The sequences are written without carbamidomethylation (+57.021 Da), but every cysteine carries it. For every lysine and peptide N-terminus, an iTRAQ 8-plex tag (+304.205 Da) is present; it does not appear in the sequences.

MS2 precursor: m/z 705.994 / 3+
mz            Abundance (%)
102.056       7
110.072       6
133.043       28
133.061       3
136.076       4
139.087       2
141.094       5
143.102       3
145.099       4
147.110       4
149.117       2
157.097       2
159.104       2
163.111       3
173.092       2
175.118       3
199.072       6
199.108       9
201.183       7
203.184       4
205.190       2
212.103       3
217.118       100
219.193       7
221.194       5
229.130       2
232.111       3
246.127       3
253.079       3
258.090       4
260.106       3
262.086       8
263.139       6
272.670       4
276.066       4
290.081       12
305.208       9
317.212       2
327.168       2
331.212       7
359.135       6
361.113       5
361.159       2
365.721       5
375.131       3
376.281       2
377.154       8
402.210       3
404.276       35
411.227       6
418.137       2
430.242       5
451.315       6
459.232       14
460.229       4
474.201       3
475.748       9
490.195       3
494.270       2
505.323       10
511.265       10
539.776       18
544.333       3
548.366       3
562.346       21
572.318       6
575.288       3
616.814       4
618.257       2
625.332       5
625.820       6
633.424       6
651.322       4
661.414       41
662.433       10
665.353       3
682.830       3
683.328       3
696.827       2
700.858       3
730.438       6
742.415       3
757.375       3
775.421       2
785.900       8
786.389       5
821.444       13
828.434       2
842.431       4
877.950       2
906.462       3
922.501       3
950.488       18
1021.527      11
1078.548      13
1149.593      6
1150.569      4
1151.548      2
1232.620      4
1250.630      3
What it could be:
  VTGVCEAGATCITDCPT: firm, 99%
Mods: only the fixed ones | Molecular formula: C78[13C]7H142N23[15N]O32S3 | Calculated mass: 2114.9589 Da | Bond coverage: 12 of 16 | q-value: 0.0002 | Protein: Peritrophin-44-like protein (C7M84_008578, A0A423T995) | Position in protein: 203-219 | Species: Penaeus vannamei | Measured neutral mass: 2114.960 Da
Peak labels:
m/z 102.056: y1-H2O
m/z 133.043: imm(C(cam))
m/z 157.097: internal GV
m/z 173.092: internal AT
m/z 199.108: y2-H2O
m/z 217.118: y2
m/z 232.111: internal VC-CO
m/z 258.090: internal CP
m/z 260.106: internal VC
m/z 262.086: internal TC
m/z 276.066: internal DC
m/z 290.081: internal CE
m/z 359.135: y3-H2O
m/z 376.281: a1
m/z 377.154: y3
m/z 404.276: b1
m/z 418.137: internal CEAG
m/z 490.195: internal CITD
m/z 505.323: b2
m/z 544.333: b3-H2O
m/z 562.346: b3
m/z 633.424: a4
m/z 661.414: b4
m/z 821.444: b5
m/z 950.488: b6
m/z 1021.527: b7
m/z 1078.548: b8
m/z 1149.593: b9
m/z 1232.620: b10-H2O
m/z 1250.630: b10

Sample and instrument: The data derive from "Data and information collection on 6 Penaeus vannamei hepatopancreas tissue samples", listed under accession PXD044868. Sample from Penaeus vannamei. Experimental condition: material: hepatopancreas; treatment: white spot syndrome virus infection; time: 12 h post infection. Protease used: trypsin. The instrument used was Q Exactive HF.